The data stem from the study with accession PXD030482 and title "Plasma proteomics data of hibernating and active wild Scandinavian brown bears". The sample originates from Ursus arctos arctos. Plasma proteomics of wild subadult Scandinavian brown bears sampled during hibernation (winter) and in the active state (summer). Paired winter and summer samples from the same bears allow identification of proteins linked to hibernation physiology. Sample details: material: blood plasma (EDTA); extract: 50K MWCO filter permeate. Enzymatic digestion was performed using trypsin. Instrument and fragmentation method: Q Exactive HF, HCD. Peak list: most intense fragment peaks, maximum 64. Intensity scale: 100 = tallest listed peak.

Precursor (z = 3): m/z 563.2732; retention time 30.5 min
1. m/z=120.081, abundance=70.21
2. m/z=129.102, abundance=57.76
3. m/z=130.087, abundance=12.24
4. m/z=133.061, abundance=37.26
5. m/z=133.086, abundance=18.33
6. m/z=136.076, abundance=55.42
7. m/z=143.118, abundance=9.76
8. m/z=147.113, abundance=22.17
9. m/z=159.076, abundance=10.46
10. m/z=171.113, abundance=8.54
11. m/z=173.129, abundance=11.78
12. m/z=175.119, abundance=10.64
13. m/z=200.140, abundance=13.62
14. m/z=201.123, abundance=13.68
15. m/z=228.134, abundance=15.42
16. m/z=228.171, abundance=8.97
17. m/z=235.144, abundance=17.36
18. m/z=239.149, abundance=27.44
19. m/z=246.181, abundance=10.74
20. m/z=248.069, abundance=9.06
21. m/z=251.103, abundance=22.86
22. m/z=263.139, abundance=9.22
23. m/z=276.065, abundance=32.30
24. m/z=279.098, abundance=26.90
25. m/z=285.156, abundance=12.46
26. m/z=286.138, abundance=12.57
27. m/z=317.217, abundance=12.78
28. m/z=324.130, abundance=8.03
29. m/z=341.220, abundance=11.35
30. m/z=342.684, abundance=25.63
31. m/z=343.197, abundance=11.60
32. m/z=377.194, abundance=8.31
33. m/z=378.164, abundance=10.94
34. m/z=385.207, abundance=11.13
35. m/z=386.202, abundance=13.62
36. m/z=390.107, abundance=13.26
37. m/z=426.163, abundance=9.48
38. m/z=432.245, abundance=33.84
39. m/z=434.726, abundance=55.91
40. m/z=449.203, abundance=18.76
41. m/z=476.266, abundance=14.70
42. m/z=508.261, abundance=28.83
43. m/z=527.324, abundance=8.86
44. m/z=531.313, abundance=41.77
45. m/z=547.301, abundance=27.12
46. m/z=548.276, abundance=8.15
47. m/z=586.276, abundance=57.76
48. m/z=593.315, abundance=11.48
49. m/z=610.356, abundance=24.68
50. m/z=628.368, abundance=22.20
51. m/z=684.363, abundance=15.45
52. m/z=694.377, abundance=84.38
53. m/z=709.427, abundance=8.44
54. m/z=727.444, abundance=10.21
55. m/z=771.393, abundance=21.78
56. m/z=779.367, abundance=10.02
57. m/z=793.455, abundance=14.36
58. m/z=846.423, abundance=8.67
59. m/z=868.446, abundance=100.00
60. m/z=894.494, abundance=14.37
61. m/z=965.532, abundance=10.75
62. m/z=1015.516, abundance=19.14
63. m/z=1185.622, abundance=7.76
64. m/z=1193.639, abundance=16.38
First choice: DC[+57.0215]NLGLFPSHAVMAR
Confidence: very high
Mods: carbamidomethylation on C2; Elemental formula: C72H114N22O21S2; Error: +0.4 ppm; Explained intensity: 36%; Observed mass: 1686.798 Da; Order taken from the database: D1-C2, G5-L6, M13-A14
Peaks accounted for:
120.08  F immonium
175.12  y1
248.07  a2
276.07  b2
285.16  int(NLG)
342.68  y6²⁺
377.19  y3
386.20  y7²⁺
390.11  b3
434.73  y8²⁺
476.27  y4
508.26  y9²⁺
547.30  y5
593.32  y11²⁺
684.36  y6
771.39  y7
868.45  y8
1015.52  y9
1185.62  y11